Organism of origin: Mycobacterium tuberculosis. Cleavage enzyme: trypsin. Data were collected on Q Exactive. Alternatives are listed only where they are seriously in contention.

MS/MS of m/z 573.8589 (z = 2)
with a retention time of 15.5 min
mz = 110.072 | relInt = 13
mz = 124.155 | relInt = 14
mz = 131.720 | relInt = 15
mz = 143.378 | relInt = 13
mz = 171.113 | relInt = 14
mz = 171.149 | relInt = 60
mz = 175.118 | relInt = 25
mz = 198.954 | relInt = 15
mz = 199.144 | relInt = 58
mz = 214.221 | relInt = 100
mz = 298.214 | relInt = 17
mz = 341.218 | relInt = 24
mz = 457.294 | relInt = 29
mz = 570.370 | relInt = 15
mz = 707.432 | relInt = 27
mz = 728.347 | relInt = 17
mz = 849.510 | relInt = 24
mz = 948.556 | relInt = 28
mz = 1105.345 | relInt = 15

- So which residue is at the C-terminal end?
  Lysine, i.e. K.

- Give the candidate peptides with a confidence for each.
  VVVAAHLGRPK
Reliability: confident

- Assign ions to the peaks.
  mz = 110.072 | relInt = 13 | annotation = immonium H
mz = 124.155 | relInt = 14 | annotation = n/a
mz = 131.720 | relInt = 15 | annotation = n/a
mz = 143.378 | relInt = 13 | annotation = n/a
mz = 171.113 | relInt = 14 | annotation = int. VA
mz = 171.149 | relInt = 60 | annotation = a2
mz = 175.118 | relInt = 25 | annotation = n/a
mz = 198.954 | relInt = 15 | annotation = n/a
mz = 199.144 | relInt = 58 | annotation = b2
mz = 214.221 | relInt = 100 | annotation = n/a
mz = 298.214 | relInt = 17 | annotation = b3
mz = 341.218 | relInt = 24 | annotation = int. VVAA
mz = 457.294 | relInt = 29 | annotation = y4
mz = 570.370 | relInt = 15 | annotation = y5
mz = 707.432 | relInt = 27 | annotation = y6
mz = 728.347 | relInt = 17 | annotation = n/a
mz = 849.510 | relInt = 24 | annotation = y8
mz = 948.556 | relInt = 28 | annotation = y9
mz = 1105.345 | relInt = 15 | annotation = n/a

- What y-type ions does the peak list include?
  y4, y5, y6, y8 and y9.

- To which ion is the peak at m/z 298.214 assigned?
  The peak at m/z 298.214 is b3: the first 3 residues (VVV), charge 1+.